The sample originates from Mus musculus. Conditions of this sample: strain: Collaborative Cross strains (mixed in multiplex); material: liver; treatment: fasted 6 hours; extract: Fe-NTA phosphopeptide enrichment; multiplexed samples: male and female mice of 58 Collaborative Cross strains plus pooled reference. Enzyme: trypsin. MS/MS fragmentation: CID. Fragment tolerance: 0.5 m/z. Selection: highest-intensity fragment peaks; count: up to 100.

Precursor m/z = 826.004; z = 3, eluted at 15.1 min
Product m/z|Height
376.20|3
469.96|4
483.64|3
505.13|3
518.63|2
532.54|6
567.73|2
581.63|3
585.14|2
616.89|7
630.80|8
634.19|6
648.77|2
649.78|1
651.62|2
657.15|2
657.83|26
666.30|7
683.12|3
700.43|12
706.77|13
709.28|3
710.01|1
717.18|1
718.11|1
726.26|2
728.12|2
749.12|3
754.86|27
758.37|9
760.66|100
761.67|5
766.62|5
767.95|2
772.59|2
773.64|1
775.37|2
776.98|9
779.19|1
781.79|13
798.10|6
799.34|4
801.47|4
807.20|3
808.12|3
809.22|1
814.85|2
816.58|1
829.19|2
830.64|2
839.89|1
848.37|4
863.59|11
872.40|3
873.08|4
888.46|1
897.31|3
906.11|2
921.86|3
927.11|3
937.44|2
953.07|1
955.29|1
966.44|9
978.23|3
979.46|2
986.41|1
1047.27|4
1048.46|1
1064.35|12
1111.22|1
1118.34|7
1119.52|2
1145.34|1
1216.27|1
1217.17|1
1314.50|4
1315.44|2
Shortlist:
1) [+229.1629]-GNS[+79.9663]DDEHPVAS[+79.9663]DNDEEK[+229.1629]: secure
PTMs: a TMT 6/10/11-plex tag on the N-terminus, phosphorylation on S3, phosphorylation on S11 and a TMT 6/10/11-plex tag on K17; Calculated mass: 2474.9882 Da; Explained intensity: 31%; Bond coverage: 9 of 16; Protein: RNA polymerase-associated protein LEO1 (Leo1, Q5XJE5); Residues: 211-227; Species: Mus musculus; Stretches of unproven order: G1-D4, D5-E6, P8-V9, A10-S11, N13-D14
Marked peaks: 376.20 [y1] | 505.13 [y2] | 634.19 [y3] | 863.59 [y5] | 978.23 [y6] | 706.77 [y10^2+] | 775.37 [y11^2+] | 897.31 [y13^2+] | 683.12 [b4] | 927.11 [b6] | 1064.35 [b7] | 630.80 [b9^2+] | 807.20 [b12^2+] | 921.86 [b14^2+] | 1118.34 [y8-H3PO4] | 726.26 [y11-H3PO4^2+] | 848.37 [y13-H3PO4^2+] | 585.14 [b4-H3PO4] | 966.44 [b7-H3PO4] | 483.64 [b7-H3PO4^2+] | 758.37 [b12-H3PO4^2+] | 873.08 [b14-H3PO4^2+] | 937.44 [b15-H3PO4^2+] | 700.43 [b5-H3PO4 or b11-H3PO4^2+] | 1119.52 [y8-H3PO4 isotope]